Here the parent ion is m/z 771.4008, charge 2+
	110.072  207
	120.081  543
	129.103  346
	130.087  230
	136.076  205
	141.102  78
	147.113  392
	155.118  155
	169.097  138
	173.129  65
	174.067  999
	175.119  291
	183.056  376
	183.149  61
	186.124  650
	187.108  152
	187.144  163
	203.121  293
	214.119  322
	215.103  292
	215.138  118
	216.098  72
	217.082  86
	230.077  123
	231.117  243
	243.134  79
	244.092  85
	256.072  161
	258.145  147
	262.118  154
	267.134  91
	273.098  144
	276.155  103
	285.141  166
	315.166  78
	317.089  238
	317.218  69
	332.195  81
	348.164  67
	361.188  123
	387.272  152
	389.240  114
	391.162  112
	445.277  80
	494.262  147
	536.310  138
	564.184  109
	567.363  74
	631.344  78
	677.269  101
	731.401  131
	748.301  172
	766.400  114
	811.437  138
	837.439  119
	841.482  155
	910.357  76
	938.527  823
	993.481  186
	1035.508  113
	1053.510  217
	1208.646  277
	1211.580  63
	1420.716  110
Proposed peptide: NVFNEPPLADINAK (0.99)
Modified residues: none
Intensity explained: 34%
Backbone bonds with an ion: 8 of 13
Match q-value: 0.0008
Precursor neutral mass: 1540.787 Da
Order not shown by the fragments: N1-V2, N4-E5, P7-L8, A9-D10, N12-A13
Annotated peaks:
F immonium	120.081
y_1-H2O	129.103
y_1-NH3	130.087
y_1	147.113
a_2	186.124
b_2	214.119
y_3-NH3	315.166
y_3	332.195
b_3	361.188
int(FNE)	391.162
y_4	445.277
int(PPLAD)	494.262
y_6	631.344
y_8	841.482
y_9	938.527

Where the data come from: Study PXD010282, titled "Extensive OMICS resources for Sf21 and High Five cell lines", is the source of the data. The study's record names Spodoptera frugiperda and Trichoplusia ni. The sample: strain: Sf21; material: cells; extract: tryptic peptides, high pH reversed-phase prefractionated; method: MaxQuant Andromeda peak list, HCD FTMS. Digest: trypsin. Fragment m/z values are singly charged equivalents where a charge could be assigned, and as recorded otherwise.